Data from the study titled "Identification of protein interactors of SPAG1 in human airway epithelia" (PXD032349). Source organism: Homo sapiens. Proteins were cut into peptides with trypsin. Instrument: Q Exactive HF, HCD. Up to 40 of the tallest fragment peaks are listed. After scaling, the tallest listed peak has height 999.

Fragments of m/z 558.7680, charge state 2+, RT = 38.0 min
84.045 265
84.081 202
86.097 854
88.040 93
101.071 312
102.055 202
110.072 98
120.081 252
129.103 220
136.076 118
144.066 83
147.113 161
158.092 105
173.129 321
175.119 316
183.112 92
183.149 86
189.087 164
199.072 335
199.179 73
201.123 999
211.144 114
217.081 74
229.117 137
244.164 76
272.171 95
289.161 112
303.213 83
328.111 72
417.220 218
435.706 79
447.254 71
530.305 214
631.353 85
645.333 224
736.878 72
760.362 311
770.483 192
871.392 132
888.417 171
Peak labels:
y1	175.12
y2	289.16
y3	417.22
y4	530.31
y5	645.33
y6	760.36
y7	888.42
b2	229.12
y1-NH3	158.09
y7-NH3	871.39
y7-H2O 2+	435.71
a1	88.04
a2	201.12
Q-NH3 immonium	84.05
L/I immonium	86.10
Q immonium	101.07
Putative IDs:
* DLQDDIQNR (confidence 99%)
Mods: none
Elemental formula: C44H73N15O19
Calculated monoisotopic mass: 1115.5207 Da
Share of listed intensity explained: 58%
Bonds covered: 7 of 8
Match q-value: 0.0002
Protein match: Microtubule-actin cross-linking factor 1, isoforms 1/2/3/4/5 (MACF1, Q9UPN3)
Location: 3661-3669
Organism: Homo sapiens
Precursor neutral mass: 1115.521 Da
Order taken from the database: D1-L2